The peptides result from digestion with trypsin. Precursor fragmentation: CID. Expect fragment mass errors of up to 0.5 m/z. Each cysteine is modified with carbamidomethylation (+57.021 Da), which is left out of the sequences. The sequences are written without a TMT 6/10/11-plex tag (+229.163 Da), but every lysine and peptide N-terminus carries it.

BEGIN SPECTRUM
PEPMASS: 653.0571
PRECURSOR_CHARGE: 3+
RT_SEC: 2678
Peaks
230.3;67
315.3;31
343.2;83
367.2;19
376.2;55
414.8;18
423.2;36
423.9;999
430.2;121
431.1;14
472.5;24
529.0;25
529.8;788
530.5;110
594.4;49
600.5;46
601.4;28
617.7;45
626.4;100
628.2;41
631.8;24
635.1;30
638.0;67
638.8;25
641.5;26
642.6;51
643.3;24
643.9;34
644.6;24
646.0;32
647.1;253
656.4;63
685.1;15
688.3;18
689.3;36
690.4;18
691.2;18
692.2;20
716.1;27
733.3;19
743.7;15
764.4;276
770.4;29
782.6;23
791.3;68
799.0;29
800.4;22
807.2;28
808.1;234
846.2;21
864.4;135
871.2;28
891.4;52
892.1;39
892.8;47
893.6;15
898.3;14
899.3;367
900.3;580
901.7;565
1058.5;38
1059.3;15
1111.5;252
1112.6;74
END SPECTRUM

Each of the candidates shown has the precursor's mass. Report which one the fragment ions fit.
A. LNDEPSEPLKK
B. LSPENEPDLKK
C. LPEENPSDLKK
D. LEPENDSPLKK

Candidate B, LSPENEPDLKK.

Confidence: near certain
Marked peaks: a1 (315.3); b1 (343.2); y1 (376.2); y3²⁺ (423.9); b2 (430.2); b2 M+1 (431.1); y5²⁺ (529.8); y6²⁺ (594.4); precursor-H2O³⁺ (647.1); b4 (656.4); y8²⁺ (716.1); y9²⁺ (764.4); b5 (770.4); b10²⁺ (791.3); y10²⁺ (808.1); b6 (899.3); b8 (1111.5); b8 M+1 (1112.6)